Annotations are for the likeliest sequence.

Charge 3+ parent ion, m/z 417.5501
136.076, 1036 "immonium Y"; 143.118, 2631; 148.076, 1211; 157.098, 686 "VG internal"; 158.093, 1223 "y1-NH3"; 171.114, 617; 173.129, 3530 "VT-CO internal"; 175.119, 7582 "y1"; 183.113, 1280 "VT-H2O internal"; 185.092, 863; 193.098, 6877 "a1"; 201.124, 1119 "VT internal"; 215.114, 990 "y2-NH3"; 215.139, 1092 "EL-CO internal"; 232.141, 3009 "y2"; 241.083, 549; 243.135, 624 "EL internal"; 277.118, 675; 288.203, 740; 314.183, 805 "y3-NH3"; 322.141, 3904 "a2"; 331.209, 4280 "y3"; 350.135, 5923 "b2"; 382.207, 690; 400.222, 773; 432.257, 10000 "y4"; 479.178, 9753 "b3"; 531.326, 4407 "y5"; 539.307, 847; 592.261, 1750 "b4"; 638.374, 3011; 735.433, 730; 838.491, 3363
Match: (cam)-YEELQVTVGR
Chance of being right: 0.70
Close rivals: none found

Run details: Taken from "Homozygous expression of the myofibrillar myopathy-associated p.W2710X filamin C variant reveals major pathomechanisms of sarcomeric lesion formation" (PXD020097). The sample was prepared from Mus musculus. The digestion used trypsin. Measured on Q Exactive.